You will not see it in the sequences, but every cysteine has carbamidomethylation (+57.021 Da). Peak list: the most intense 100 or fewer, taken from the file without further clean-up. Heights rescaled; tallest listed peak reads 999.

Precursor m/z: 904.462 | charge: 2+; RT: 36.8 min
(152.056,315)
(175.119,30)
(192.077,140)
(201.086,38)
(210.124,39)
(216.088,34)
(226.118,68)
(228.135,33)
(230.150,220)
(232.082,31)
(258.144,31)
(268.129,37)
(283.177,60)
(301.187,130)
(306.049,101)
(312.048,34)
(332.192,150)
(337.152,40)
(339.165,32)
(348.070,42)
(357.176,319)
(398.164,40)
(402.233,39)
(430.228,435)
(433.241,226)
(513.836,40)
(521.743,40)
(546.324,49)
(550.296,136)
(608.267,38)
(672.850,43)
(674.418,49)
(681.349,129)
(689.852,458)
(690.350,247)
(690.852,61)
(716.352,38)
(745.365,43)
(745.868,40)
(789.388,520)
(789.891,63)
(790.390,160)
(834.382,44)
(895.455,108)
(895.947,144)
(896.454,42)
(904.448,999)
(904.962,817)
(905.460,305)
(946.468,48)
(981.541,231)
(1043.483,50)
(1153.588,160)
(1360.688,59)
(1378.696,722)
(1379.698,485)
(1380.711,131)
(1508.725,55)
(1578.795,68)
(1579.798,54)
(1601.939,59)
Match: TKAEPQGDGSYKITGQK
Certainty: 99%
Modified residues: none
Protein match: 3-methylmercaptopropionyl-CoA dehydrogenase (SPO2915, Q5LPD3)
Residues: 177-193
Organism: Ruegeria pomeroyi
Observed mass: 1806.909 Da
Annotation: {"201.086": "int(AE)", "226.118": "int(PQ)", "230.150": "b2+", "258.144": "y2-NH3+", "283.177": "b3-H2O+", "301.187": "b3+", "332.192": "y3+", "398.164": "int(PQGD)", "402.233": "a4+", "430.228": "b4+", "433.241": "y4+", "546.324": "y5+", "674.418": "y6+", "689.852": "y13++", "690.350": "y13++ iso1", "690.852": "y13++ iso2", "745.365": "y14-H2O++", "745.868": "y14-H2O++ iso1", "895.455": "p-H2O++", "895.947": "p-NH3++", "896.454": "p-NH3++ iso1", "981.541": "y9+", "1153.588": "y11+", "1360.688": "y13-H2O+", "1378.696": "y13+", "1379.698": "y13+ iso1", "1380.711": "y13+ iso2"}

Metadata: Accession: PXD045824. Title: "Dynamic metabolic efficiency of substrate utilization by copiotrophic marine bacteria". The study's record names Alteromonas macleodii and Ruegeria pomeroyi DSS-3. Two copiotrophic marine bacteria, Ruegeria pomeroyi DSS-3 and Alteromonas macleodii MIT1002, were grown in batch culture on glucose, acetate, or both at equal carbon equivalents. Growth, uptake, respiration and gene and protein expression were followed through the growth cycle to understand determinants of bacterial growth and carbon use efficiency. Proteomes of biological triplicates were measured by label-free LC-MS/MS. Proteins were cut into peptides with trypsin. Instrument: Orbitrap Fusion.